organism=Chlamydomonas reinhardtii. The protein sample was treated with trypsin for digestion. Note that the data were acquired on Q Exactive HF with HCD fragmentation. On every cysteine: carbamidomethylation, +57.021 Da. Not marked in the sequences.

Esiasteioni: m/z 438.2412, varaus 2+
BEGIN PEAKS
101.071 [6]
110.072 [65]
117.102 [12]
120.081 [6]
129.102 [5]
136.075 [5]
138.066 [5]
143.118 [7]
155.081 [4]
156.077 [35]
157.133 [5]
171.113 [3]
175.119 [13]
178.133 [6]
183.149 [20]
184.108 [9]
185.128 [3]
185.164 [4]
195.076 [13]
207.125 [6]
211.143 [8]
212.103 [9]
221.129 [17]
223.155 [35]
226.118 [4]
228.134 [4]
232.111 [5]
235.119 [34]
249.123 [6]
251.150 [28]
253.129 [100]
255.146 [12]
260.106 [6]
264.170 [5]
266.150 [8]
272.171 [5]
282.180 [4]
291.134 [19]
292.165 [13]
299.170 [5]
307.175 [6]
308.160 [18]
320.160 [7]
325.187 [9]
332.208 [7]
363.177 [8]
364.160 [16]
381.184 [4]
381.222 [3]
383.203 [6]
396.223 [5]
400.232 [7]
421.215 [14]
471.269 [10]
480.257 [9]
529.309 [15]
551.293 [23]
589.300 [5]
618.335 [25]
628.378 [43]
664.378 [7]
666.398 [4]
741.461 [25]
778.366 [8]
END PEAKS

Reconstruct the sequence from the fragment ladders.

For the precursor at m/z 438.2412 in charge state 2+, the neutral mass is 874.468 Da.

y-ion ladder, read starting at the C-terminus, from H2O plus a proton (19.018):
y1 156.077: +137.059 = H
y2 253.129: +97.052 = P
y3 381.184: +128.055 = Q
y4 480.257: +99.073 = V
y5 551.293: +71.036 = A
y6 664.378: +113.085 = L/I
What remains between the final y ion and the whole peptide (MH+)? 211.10 = possibly N + P (order not shown)

b ladder as read from the N-terminus, with a proton (1.007) as the base:
b2 212.103: +211.096 = possibly N + P (order not shown)
b3 325.187: +113.084 = L/I
b4 396.223: +71.036 = A

Partial sequence: [211.096]LAVQPH. L stands for leucine or isoleucine, which have the same mass.

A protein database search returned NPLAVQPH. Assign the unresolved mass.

211.096 Da is NP, whose residues add up to 211.096.
Its calculated mass is 874.466 Da, and the precursor gives 874.468.

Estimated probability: 99%
What each peak is: 253.129 y2 | 110.072 Imm-H | 156.077 y1 | 235.119 y2-H2O | 551.293 y5 | 308.160 b3-NH3 | 364.160 y3-NH3 | 195.076 b2-NH3 | 480.257 y4 | 184.108 a2 | 212.103 b2 | 325.187 b3 | 363.177 y3-H2O | 664.378 y6 | 307.175 b3-H2O | 101.071 Imm-Q | 138.066 y1-H2O | 396.223 b4 | 299.170 int. AVQ | 282.180 int. PLA | 381.184 y3 | 381.222 y7++